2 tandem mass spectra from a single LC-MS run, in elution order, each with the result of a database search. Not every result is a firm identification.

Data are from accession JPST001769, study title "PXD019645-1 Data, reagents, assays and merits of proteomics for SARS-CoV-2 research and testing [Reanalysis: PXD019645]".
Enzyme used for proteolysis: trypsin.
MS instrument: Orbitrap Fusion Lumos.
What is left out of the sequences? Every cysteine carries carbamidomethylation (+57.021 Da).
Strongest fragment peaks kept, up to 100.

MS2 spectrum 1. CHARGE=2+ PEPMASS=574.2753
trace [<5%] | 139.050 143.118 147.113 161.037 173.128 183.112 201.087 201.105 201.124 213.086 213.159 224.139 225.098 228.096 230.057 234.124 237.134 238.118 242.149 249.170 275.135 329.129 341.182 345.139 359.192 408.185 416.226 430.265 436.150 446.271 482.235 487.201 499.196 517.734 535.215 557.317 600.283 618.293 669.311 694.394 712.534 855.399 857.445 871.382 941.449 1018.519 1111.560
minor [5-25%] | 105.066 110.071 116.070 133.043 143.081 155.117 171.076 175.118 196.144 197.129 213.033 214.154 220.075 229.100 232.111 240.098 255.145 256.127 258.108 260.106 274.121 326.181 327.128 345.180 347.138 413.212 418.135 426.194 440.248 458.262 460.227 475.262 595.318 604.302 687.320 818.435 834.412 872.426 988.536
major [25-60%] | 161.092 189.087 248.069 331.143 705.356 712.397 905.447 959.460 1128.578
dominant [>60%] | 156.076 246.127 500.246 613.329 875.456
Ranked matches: unidentified

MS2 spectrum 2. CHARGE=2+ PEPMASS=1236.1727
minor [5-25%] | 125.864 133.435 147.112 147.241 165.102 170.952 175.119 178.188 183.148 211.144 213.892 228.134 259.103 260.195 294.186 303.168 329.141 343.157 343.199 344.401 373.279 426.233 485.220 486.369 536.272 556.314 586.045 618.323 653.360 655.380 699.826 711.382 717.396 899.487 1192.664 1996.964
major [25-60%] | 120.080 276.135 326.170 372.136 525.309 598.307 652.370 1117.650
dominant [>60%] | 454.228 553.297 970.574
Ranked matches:
1. FQPLDQVVVDNVFPNCILLLK, 90%
Intensity explained: 56% | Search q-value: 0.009
Peak annotations: {"y1": 147.112, "y2": 260.195, "y3": 373.279, "y4": 486.369, "y8": 970.574, "y9": 1117.650, "b2": 276.135, "b2-NH3": 259.103, "PLD internal": 326.170, "PNC internal": 372.136, "QPLD internal": 454.228, "PNCI internal": 485.220, "PLDQV internal": 553.297, "PLDQVV internal": 652.370, "PNCILL internal": 711.382, "Imm-F": 120.080}